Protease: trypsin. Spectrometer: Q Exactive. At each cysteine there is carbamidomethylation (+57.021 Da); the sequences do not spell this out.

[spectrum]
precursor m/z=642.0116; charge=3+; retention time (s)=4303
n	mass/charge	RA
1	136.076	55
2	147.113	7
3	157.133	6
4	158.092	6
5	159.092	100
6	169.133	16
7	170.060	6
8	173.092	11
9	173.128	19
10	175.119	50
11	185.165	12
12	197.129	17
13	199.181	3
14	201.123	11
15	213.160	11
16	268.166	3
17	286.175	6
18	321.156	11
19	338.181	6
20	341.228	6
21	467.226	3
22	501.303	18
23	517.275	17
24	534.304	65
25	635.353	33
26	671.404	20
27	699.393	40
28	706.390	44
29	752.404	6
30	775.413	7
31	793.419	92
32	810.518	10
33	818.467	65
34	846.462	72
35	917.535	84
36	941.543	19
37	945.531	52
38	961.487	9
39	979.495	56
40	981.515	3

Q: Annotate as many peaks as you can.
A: 136.076 imm Y, 157.133 a2, 158.092 y1-NH3, 159.092 imm W, 169.133 internal PV-CO, 173.092 internal AT, 175.119 y1, 197.129 internal PV, 321.156 y2-NH3, 338.181 y2, 341.228 b3, 517.275 y4-NH3, 534.304 y4, 635.353 y5, 699.393 b7, 706.390 y6, 775.413 y7-H2O, 793.419 y7, 818.467 a8, 846.462 b8, 917.535 a9, 945.531 b9, 961.487 y8-H2O, 979.495 y8

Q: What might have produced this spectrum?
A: ALRPGGFFVWSATPVYR
Conf.: high

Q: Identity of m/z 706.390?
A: mz=706.390; ion=y6; description=the last 6 residues (ATPVYR), charge 1+

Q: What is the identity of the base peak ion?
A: m/z 159.092 represents imm W, namely the immonium ion of tryptophan.

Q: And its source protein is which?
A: Probable methyltransferase PMT24 (At1g29470, Q6NPR7), residues 455 to 471; it is shared, with other genes numbering 5.

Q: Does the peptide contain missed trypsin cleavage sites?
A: It has none.